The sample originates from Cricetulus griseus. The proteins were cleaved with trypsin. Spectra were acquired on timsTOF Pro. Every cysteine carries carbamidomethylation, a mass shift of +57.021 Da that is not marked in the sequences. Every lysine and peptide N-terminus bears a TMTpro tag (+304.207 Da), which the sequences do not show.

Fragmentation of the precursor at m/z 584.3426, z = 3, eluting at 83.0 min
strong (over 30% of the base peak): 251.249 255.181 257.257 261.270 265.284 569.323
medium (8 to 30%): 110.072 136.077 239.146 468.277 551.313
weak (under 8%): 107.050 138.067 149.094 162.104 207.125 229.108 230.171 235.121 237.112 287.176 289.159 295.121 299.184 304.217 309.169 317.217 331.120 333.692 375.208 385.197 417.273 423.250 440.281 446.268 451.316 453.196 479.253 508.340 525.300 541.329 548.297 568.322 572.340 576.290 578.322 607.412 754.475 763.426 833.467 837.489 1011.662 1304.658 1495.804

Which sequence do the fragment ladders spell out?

The precursor, m/z 584.3426 with charge state 3+, has neutral mass 1750.006 Da.

y series read C-terminus first; origin at water plus a proton (19.018):
y1 451.316: +432.298 = K(+304.21)
y2 508.340: +57.024 = G
y3 607.412: +99.072 = V
y4 754.475: +147.063 = F
MH+ minus the last y ion: 996.54 = a stretch that the mass alone does not identify

b series, N-terminal residue first, counted from a proton (1.007):
b1 468.277: +467.270 = Y with the terminal +304.21
b2 569.323: +101.046 = T
b4 763.426: +194.103 = possibly P + P

b 763.426 plus y 754.475 differs from the neutral mass plus two protons by 234.12 = tentatively A + Y, or F + S, or H + P, order unknown

Result: YT<gap 194.103><gap 234.12>FVGK, incomplete where a mass is shown.

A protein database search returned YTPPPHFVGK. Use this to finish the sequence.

194.103 = PP (calculated 194.106)
234.12 = PH (calculated 234.112)
Calculated mass 1750.006 Da; observed 1750.006 Da.

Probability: 99%
Fragment ions:
- immonium H, 110.072
- immonium Y, 136.077
- a1+, 440.281
- y5++, 446.268
- y1+, 451.316
- b1+, 468.277
- y2+, 508.340
- a2+, 541.329
- b2-H2O+, 551.313
- b2+, 569.323
- PPPHF internal, 576.290
- y3+, 607.412
- y4+, 754.475
- b4+, 763.426